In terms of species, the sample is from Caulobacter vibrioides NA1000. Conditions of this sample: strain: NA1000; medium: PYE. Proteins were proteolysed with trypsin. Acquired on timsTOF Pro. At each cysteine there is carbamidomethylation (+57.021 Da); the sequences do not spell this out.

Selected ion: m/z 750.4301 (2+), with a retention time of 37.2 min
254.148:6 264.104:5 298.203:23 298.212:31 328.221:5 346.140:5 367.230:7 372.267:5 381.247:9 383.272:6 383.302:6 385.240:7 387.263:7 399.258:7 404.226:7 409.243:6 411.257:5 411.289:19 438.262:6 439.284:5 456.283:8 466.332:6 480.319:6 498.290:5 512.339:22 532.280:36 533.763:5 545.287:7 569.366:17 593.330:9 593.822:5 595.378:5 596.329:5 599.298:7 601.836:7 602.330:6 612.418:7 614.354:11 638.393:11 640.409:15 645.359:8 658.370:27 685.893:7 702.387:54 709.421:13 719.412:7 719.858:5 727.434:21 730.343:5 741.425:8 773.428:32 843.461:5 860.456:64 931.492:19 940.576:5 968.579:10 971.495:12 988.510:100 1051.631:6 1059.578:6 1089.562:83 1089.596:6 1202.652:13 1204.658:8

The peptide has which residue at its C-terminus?
R = arginine.

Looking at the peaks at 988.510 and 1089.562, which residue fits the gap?
The gap comes to 101.052. The residue that fits is threonine (T), residue mass 101.048.

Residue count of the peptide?
It has 17 residues.

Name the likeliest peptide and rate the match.
LALITGASAGIGAASAR
Est. probability: 99%
Could also be: none

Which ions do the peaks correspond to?
988.51 is y12; 1089.56 is y13; 860.46 is y10; 702.39 is y8; 532.28 is y6; 773.43 is y9; 298.21 is b3; 658.37 is y15++; 512.34 is b5; 727.43 is b8; 411.29 is b4; 931.49 is y11; 569.37 is b6; 640.41 is b7; 1202.65 is y14; 709.42 is b8-H2O; 971.50 is y12-NH3; 968.58 is b11; 741.43 is precursor-H2O++; 645.36 is y7; 545.29 is y13++; 601.84 is y14++; 399.26 is internal-ALIT; 404.23 is y4; 383.30 is a4; 328.22 is internal-LIT; 940.58 is a11

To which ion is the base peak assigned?
m/z 988.510 is identified as y12, representing the last 12 residues (GASAGIGAASAR), charge 1+.

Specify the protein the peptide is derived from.
Ketoacyl reductase hetN (hetN, A0A0H3C620), residues 5 to 21.

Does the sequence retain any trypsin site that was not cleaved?
None were missed.

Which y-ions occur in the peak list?
y4, y6, y7, y8, y9, y10, y11, y12, y13, y14 and y15.